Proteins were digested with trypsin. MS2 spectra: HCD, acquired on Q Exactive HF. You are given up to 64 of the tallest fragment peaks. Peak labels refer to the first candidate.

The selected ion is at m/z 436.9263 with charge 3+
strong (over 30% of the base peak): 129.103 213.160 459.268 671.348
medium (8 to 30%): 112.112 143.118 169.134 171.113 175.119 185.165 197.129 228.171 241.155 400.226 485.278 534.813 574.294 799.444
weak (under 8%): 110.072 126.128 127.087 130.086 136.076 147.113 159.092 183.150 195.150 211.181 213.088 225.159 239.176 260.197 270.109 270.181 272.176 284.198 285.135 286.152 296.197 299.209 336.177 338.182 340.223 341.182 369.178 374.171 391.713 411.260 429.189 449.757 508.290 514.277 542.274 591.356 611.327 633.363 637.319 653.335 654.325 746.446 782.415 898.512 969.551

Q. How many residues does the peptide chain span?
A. 12 amino acid residues.

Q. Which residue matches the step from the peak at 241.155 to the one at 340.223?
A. Observed difference: 99.068. Matching residue: valine (V). Residue mass: 99.068.

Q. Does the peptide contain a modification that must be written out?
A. Yes, modified as follows: an acetaldehyde adduct on the N-terminus.

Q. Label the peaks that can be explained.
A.
175.119 y(1) +R
459.268 y(4) +GVQ
574.294 y(5) +D
671.348 y(6) +P
336.177 y(6) 2+
799.444 y(7) +K
400.226 y(7) 2+
898.512 y(8) +V
449.757 y(8) 2+
969.551 y(9) +A
485.278 y(9) 2+
534.813 y(10) 2+ +V
591.356 y(11) 2+ +L
241.155 b(2) +[Delta:H(2)C(2)]-TL
340.223 b(3) +V
411.260 b(4) +A
286.152 y(2)-NH3
653.335 y(6)-H2O
654.325 y(6)-NH3
782.415 y(7)-NH3
391.713 y(7)-NH3 2+
213.160 a(2)
143.118 VA-CO internal
171.113 VA internal
213.088 PD internal
228.171 VK internal
270.109 PDG internal
270.181 VAV internal
284.198 LVA internal
299.209 AVK internal
341.182 KPD internal
369.178 PDGV internal

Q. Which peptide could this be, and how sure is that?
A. [Delta:H(2)C(2)]-TLVAVKPDGVQR (prob. 0.85)